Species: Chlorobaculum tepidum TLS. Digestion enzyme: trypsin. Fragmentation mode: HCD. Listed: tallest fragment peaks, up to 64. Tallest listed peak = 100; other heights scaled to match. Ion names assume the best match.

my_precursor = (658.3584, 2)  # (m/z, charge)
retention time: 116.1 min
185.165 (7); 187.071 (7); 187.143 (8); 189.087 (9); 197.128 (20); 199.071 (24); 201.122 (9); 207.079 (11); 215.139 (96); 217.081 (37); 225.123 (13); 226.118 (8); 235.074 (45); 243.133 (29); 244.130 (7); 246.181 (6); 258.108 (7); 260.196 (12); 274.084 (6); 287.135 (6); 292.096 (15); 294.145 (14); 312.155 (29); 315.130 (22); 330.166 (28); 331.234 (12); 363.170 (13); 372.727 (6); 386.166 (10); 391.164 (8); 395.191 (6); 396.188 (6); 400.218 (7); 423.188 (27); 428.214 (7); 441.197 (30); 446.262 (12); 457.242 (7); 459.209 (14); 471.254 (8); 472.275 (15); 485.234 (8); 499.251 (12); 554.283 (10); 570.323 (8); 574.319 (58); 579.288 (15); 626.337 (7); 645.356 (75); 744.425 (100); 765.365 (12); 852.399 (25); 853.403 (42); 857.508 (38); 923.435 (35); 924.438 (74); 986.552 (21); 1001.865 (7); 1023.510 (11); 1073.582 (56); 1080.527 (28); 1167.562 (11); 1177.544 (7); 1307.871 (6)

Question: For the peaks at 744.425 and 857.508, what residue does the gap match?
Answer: The gap amounts to 113.083; the matching residue is leucine or isoleucine (L/I) at residue mass 113.084.

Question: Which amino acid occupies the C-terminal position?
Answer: Lysine, i.e. K.

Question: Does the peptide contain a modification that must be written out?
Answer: No reportable modification.

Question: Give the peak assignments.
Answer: 744.425 -> y8; 215.139 -> a2; 645.356 -> y7; 574.319 -> y6; 1073.582 -> y11; 857.508 -> y9; 217.081 -> int SE; 441.197 -> b4-H2O; 312.155 -> b3-H2O; 243.133 -> b2; 330.166 -> b3; 199.071 -> int SE-H2O; 315.130 -> int AGAD; 986.552 -> y10; 459.209 -> b4; 225.123 -> b2-H2O; 260.196 -> y2; 331.234 -> y3; 446.262 -> y4; 554.283 -> b5-H2O; 189.087 -> int SE-CO; 201.122 -> int LS; 187.071 -> int AD; 258.108 -> int ADA

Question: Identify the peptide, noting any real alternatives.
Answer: ELSEIVAGADALK
Chance of being right: 0.99
Likely interfering peptide: M[Oxidation]SGVASWFQER [z=2] - 235.074 -> b2; 292.096 -> b3; 391.164 -> b4; 579.288 -> y4; 765.365 -> y5; 852.399 -> y6; 923.435 -> y7